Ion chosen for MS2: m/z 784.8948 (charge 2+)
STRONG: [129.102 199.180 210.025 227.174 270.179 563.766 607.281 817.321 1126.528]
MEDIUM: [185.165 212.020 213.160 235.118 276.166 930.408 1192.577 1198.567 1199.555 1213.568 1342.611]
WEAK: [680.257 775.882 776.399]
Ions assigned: 276.166 is y2 +TR, 680.257 is y5 +C[Carbamidomethyl]DE, 817.321 is y6 +H, 930.408 is y7 +I, 1126.528 is y9 +PV, 563.766 is y9 2+, 1213.568 is y10 +S, 607.281 is y10 2+, 1342.611 is y11 +E, 227.174 is b2 +LL, 199.180 is a2, 775.882 is precursor-H2O 2+, 185.165 is int(VI-CO), 213.160 is int(VI)
Call: LLESPVIHC[Carbamidomethyl]DETR
Confidence in the match: very likely
PTMs: carbamidomethylation on C9 | Precursor error: +5.5 ppm | Explained intensity: 61% | Backbone bonds with an ion: 7 of 12 | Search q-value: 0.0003 | Order taken from the database: P5-V6, C9-E11, T12-R13

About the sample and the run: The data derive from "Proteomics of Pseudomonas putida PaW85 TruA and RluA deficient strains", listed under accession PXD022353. Sample organism: Pseudomonas putida KT2440. Recorded for this sample: strain: PaW85 (KT2440 isogenic); material: whole cells; genotype: wild type; medium: M9 glucose + casamino acids; time: mid-log phase. Digestion: trypsin. What were the spectra measured on? LTQ Orbitrap XL.